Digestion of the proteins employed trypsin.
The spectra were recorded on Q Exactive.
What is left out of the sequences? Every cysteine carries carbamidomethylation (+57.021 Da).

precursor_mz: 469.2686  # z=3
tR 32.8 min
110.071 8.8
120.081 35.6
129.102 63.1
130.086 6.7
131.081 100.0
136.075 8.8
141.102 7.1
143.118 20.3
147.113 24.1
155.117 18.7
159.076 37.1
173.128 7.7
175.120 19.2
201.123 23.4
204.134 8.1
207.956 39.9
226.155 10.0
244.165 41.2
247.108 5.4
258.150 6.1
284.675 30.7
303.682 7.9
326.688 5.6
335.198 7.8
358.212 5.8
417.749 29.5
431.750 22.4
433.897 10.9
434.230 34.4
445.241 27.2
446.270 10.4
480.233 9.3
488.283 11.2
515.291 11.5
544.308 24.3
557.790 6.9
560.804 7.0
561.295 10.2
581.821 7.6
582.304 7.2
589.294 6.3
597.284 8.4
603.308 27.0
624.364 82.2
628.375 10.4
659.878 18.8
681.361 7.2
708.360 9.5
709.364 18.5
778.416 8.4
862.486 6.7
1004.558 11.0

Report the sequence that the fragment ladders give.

The precursor sits at m/z 469.2686 with charge 3+, so the neutral mass is 1404.784 Da.

The y series is read from the C-terminus and starts from water plus a proton (19.018):
y1 147.113: +128.095 = K
y2 244.165: +97.052 = P
y3 358.212: +114.047 = N
y4 445.241: +87.029 = S
y5 544.308: +99.067 = V
y6 681.361: +137.053 = H
y7 778.416: +97.055 = P
The whole peptide (MH+) lies 627.38 above the last y ion, matching an unread stretch

b ladder (N-terminus first), start = proton (1.007):
b2 159.076: +158.069 = tentatively A + S, or G + T, order unknown
b? 515.291: +356.215 = an unread stretch
b? 628.375: +113.084 = L/I
b? 862.486: +234.111 = tentatively A + Y, or F + S, or H + P, order unknown

Putting the steps together: [gap 158.069][gap 356.215]LPHVSNPK. This is not a full sequence. Any L could be I.

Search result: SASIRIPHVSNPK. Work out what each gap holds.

Gap 158.069 -> SA (158.069)
Gap 356.215 -> SIR (356.217)
Total: 1404.784 Da calculated, 1404.784 Da from the precursor.

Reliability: 99%
Marked peaks: a2 at 131.081 | y11++ at 624.364 | y1-H2O at 129.102 | y2 at 244.165 | b2 at 159.076 | y4 at 445.241 | y5 at 544.308 | y1 at 147.113 | internal-SI at 201.123 | b8++ at 431.750 | y12++ at 659.878 | b5 at 515.291 | b6 at 628.375 | y2-H2O at 226.155 | imm H at 110.071 | y7 at 778.416 | internal-SI-CO at 173.128 | b11++ at 581.821 | y6 at 681.361 | y1-NH3 at 130.086 | b8 at 862.486 | b5++ at 258.150 | y3 at 358.212